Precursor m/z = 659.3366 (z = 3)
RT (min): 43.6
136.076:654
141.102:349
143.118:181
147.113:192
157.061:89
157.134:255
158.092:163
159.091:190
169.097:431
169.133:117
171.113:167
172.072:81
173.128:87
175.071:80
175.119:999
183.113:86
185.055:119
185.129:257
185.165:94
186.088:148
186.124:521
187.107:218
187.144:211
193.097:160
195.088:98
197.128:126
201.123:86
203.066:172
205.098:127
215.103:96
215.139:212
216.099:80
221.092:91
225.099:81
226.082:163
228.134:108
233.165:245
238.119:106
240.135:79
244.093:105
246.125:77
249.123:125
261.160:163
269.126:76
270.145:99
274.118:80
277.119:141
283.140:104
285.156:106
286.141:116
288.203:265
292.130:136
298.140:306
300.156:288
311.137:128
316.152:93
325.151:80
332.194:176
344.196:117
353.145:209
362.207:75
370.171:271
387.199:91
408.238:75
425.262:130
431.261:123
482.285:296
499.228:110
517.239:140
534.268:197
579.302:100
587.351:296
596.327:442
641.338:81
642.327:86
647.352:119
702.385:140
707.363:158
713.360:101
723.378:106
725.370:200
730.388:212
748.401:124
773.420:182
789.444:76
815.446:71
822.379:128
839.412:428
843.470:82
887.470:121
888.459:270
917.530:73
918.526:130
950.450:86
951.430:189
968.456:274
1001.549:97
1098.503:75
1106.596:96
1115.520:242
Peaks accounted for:
y1 +R 175.119
y2 +I 288.203
y3 +H 425.262
y4 +G 482.285
y5 +N 596.327
y6 +E 725.370
y7 +N 839.412
y8 +E 968.456
y9 +F 1115.520
b3 +[Carbamidomethyl]-SNK 387.199
b4 +F 534.268
b5 +L 647.352
b6 +T 748.401
y1-17 158.092
y3-17 408.238
y5-17 579.302
y6-18 707.363
y7-17 822.379
y8-18 950.450
y8-17 951.430
y9-17 1098.503
y12-17(2+) 713.360
b3-17 370.171
b4-17 517.239
b6-18 730.388
b7-18 843.470
int(FLT-18) 344.196
int(FLT) 362.207
Shortlist:
- [Carbamidomethyl]-SNKFLTLFENENGHIR | 0.50
- SNK[Carbamidomethyl]FLTLFENENGHIR | 0.20
Measured neutral mass: 1974.988 Da

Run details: Enzymatic digestion was performed using trypsin. Fragmentation | HCD.